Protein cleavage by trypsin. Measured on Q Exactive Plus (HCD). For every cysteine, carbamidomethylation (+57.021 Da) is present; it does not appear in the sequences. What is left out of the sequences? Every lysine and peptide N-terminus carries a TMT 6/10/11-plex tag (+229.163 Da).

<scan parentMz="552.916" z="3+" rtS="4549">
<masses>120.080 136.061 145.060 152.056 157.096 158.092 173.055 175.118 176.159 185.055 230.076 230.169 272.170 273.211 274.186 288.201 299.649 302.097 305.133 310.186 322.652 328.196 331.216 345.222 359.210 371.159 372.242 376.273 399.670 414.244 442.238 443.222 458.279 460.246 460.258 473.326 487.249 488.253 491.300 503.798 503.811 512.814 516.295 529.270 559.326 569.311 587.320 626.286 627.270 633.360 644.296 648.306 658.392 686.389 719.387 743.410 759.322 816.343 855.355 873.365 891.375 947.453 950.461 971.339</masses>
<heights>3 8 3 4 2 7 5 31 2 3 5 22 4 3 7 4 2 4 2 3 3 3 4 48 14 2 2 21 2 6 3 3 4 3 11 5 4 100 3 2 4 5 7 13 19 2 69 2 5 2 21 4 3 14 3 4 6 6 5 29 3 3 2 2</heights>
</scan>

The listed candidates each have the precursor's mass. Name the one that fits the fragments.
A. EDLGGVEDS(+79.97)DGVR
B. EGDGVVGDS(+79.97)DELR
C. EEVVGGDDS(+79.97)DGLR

Answer: C
Count of matched b and y ions: 4 for A, 3 for B and 10 for C.

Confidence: 0.99
Ion assignments: 488.253 [b2], 587.320 [b3], 345.222 [y3], 175.118 [y1], 873.365 [y9-H3PO4], 230.169 [intact tag], 644.296 [y6-H3PO4], 559.326 [a3], 686.389 [b4], 359.210 [b1], 529.270 [y5-H3PO4], 460.258 [a2], 158.092 [y1-NH3], 816.343 [y8-H3PO4], 759.322 [y7-H3PO4], 173.055 [GD internal], 230.076 [GGD internal], 743.410 [b5], 331.216 [a1], 288.201 [y2], 145.060 [GD-CO internal], 460.246 [y4], 322.652 [y6-H3PO4^2+], 658.392 [a4], 328.196 [y3-NH3], 443.222 [y4-NH3], 442.238 [y4-H2O], 157.096 [VG internal], 569.311 [b3-H2O], 971.339 [y9]